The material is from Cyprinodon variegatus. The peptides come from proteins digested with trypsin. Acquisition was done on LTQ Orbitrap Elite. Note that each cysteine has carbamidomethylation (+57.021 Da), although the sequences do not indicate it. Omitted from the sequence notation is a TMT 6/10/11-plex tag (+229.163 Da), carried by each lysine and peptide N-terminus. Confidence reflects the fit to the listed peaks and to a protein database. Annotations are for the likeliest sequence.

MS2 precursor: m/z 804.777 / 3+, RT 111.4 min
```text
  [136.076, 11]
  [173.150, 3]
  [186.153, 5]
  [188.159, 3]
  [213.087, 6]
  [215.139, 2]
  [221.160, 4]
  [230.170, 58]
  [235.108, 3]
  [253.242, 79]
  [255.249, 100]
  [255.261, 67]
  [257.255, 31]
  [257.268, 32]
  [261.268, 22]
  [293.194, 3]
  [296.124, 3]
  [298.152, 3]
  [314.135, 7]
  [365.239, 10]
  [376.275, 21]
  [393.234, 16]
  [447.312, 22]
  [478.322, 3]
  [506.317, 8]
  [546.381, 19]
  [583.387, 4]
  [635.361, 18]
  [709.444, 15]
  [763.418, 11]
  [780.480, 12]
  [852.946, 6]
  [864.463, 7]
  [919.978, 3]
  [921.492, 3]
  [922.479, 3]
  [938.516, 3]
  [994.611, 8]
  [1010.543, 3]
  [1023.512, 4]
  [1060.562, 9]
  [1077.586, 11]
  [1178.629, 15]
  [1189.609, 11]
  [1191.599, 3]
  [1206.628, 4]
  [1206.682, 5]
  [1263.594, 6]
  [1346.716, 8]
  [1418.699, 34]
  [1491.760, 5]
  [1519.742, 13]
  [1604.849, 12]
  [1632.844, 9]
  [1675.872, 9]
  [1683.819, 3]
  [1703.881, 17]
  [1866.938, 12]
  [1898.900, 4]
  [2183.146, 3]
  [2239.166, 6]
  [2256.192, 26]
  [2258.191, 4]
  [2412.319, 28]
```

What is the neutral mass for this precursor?
Applying (m/z − 1.00728) × 3 yields 2411.309 Da.

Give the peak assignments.
136.076 (imm Y), 230.170 (tag ion), 296.124 (int PDT-H2O), 314.135 (int PDT), 365.239 (a1), 376.275 (y1), 393.234 (b1), 447.312 (y2), 478.322 (a2), 506.317 (b2), 546.381 (y3), 635.361 (b3), 709.444 (y4), 763.418 (b4), 780.480 (y5), 864.463 (b5), 921.492 (b6), 994.611 (y7), 1010.543 (y16(2+)), 1060.562 (b7-NH3), 1077.586 (b7), 1178.629 (a8), 1189.609 (b8-NH3), 1206.628 (b8), 1206.682 (y9), 1418.699 (b10), 1491.760 (a11), 1519.742 (b11), 1604.849 (a12), 1632.844 (b12), 1675.872 (a13), 1703.881 (b13), 1866.938 (b14), 2412.319 (precursor)

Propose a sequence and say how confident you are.
YLEQTGREPDTLAYVAK, 0.99

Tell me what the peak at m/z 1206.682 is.
The identity of the m/z 1206.682 peak is y9: the last 9 residues (PDTLAYVAK), charge 1+.